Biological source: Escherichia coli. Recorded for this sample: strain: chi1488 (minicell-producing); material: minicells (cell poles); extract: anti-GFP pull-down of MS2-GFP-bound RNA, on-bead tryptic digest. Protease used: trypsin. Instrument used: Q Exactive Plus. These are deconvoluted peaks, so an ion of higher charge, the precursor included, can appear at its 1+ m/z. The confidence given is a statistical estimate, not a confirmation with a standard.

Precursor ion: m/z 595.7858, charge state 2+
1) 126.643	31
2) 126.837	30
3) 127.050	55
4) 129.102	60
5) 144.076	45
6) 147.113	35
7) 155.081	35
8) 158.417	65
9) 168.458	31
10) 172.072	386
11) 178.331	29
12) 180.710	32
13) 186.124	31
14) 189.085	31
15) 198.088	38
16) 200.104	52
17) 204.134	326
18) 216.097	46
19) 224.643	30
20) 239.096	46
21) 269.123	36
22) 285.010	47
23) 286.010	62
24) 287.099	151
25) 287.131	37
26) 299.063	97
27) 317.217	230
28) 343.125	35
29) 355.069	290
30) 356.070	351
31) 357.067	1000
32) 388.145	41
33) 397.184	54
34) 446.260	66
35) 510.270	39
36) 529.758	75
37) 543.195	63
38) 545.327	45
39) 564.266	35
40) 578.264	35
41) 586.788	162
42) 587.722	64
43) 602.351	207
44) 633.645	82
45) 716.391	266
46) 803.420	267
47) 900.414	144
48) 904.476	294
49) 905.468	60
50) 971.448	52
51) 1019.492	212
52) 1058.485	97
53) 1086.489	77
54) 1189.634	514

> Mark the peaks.
- 172.072: b2
- 204.134: y2
- 904.476: y9
- 803.420: y8
- 716.391: y7
- 317.217: y3
- 1019.492: y10
- 602.351: y6
- 287.099: b3
- 529.758: y11-H2O++
- 446.260: y4
- 129.102: y1-H2O
- 545.327: y5
- 144.076: a2
- 388.145: b4
- 147.113: y1
- 189.085: int(TS)
- 186.124: y2-H2O

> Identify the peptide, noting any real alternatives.
NGDTSNGVELGK, 0.99

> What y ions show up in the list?
y1, y2, y3, y4, y5, y6, y7, y8, y9 and y10.